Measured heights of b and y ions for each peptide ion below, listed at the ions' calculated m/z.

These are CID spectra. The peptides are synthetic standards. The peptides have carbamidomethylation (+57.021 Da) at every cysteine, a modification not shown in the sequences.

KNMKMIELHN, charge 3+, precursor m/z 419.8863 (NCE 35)
133.061|11 <y1>
243.145|7 <b2>
251.644|4 <b4++>
256.627|4 <y4++>
270.120|15 <y2>
313.169|15 <y5++>
317.164|8 <b5++>
374.186|24 <b3>
378.689|22 <y6++>
383.204|60 <y3>
438.228|4 <b7++>
442.737|11 <y7++>
494.770|22 <b8++>
502.281|42 <b4>
508.257|31 <y8++>
512.246|54 <y4>
563.299|82 <b9++>
565.278|100 <y9++>
625.330|35 <y5>
633.321|4 <b5>
756.371|12 <y6>
884.466|6 <y7>

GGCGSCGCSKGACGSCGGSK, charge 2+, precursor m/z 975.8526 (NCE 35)
291.166|3 <y3>
348.188|9 <y4>
419.134|13 <b5>
579.165|10 <b6>
595.250|9 <y6>
636.186|5 <b7>
652.272|25 <y7>
686.774|4 <y14++>
722.247|16 <b15++>
766.789|19 <y15++>
796.217|14 <b8>
802.262|13 <b16++>
810.305|16 <y16++>
812.303|42 <y8>
830.773|6 <b17++>
838.816|21 <y17++>
859.284|7 <b18++>
883.249|15 <b9>
902.800|3 <b19++>
918.831|28 <y18++>
940.361|100 <y10>
1011.344|15 <b10>
1068.366|41 <b11>
1139.403|37 <b12>
1155.488|33 <y12>
1299.433|18 <b13>
1315.519|7 <y13>
1372.540|15 <y14>
1532.571|7 <y15>
1603.517|4 <b16>
1676.624|4 <y17>
1717.560|3 <b18>

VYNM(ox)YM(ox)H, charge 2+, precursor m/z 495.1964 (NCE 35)
156.077|2 <y1>
263.139|23 <b2>
303.112|2 <y2>
364.131|9 <y5++>
377.182|4 <b3>
445.662|32 <y6++>
466.175|10 <y3>
524.217|4 <b4>
613.211|9 <y4>
727.254|100 <y5>
834.316|3 <b6>
890.317|6 <y6>

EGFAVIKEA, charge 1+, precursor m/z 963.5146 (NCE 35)
334.140|3 <b3>
347.193|22 <y3>
405.177|5 <b4>
460.277|23 <y4>
504.245|35 <b5>
559.345|4 <y5>
617.329|33 <b6>
630.382|4 <y6>
745.424|10 <b7>
777.451|2 <y7>
834.472|10 <y8>
874.467|100 <b8>

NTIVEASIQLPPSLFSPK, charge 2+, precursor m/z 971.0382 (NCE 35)
331.198|3 <y3>
478.266|1 <y4>
493.289|1 <y9++>
591.350|1 <y5>
628.330|1 <b6>
715.362|2 <b7>
775.435|1 <y7>
828.446|4 <b8>
872.488|100 <y8>
956.505|7 <b9>
985.572|17 <y9>
1069.589|47 <b10>
1113.630|16 <y10>
1226.714|3 <y11>
1313.746|4 <y12>
1384.783|2 <y13>
1610.879|4 <b15>
1612.895|2 <y15>
1697.911|2 <b16>